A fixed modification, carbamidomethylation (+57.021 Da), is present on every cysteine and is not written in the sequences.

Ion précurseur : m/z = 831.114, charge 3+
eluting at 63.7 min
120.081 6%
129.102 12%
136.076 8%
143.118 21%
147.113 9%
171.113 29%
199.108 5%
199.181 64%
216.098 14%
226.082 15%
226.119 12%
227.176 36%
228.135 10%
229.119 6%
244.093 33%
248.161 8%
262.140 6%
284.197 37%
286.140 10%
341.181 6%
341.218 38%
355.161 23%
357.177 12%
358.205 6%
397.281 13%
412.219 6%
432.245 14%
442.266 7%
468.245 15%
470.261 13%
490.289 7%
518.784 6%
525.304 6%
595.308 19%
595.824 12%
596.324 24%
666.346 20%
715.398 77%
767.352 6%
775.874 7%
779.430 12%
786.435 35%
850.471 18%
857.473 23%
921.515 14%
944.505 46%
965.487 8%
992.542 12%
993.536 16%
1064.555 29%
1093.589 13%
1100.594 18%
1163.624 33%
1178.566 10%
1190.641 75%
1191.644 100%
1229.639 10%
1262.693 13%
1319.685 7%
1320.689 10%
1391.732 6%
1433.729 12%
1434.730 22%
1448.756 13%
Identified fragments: 147.11 is y1 +K; 248.16 is y2 +T; 490.29 is y4 +EI; 715.40 is y6 +PQ; 358.21 is y6^2+; 786.44 is y7 +A; 857.47 is y8 +A; 944.51 is y9 +S; 1100.59 is y11 +GV; 1229.64 is y12 +E; 171.11 is b2 +AV; 284.20 is b3 +L; 397.28 is b4 +L; 965.49 is b10; 1064.56 is b11 +V; 1163.62 is b12 +V; 1262.69 is b13 +V; 1391.73 is b14 +E; 1448.76 is b15 +G; 129.10 is y1-H2O; 143.12 is a2; 244.09 is AGD internal; 286.14 is VEG internal; 355.16 is PQE internal; 468.25 is PQEI internal
Call: AVLLMAGDHGVVVEGVSAAPQEITK (99%)
PTMs: none
Theoretical neutral mass: 2490.3152 Da
Intensity explained: 43%
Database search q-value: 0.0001
Organism: Dehalobacter restrictus
Order taken from the database: A1-V2, M5-G10, P20-Q21, E22-I23

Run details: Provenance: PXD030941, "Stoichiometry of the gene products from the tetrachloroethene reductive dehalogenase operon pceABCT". The sample under study is from Dehalobacter restrictus. The proteins had been digested by trypsin. Data were collected with HCD fragmentation on Orbitrap Exploris 480.